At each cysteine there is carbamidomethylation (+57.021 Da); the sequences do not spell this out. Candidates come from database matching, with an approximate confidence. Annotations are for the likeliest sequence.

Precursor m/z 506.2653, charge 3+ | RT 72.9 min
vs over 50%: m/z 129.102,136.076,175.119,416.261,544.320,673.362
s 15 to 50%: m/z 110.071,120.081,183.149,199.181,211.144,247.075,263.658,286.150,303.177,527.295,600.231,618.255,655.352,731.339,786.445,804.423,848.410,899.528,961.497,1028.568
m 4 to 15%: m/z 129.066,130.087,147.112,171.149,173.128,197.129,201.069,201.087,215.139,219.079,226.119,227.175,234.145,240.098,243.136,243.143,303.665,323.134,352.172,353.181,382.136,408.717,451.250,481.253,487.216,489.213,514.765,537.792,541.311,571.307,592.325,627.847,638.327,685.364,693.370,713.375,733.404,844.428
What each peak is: 175.119: y1, 303.177: y2, 544.320: y4, 673.362: y5, 786.445: y6, 899.528: y7, 247.075: b2, 618.255: b5, 731.339: b6, 844.428: b7, 286.150: y2-NH3, 527.295: y4-NH3, 655.352: y5-H2O, 219.079: a2
Best candidate: [Acetyl]-GM[Oxidation]ENKIIELQQR 0.80 or [Acetyl]-GM[Oxidation]ENKIIEQLQR 0.05
The order of two neighbouring residues is in doubt.
Observed mass: 1515.774 Da

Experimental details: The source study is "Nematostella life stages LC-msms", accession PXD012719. Origin (species): Nematostella vectensis. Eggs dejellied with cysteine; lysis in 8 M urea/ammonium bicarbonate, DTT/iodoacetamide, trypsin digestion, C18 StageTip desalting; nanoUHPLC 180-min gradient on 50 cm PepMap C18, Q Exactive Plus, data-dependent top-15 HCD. The peptides come from proteins digested with trypsin. Fragmentation used: HCD.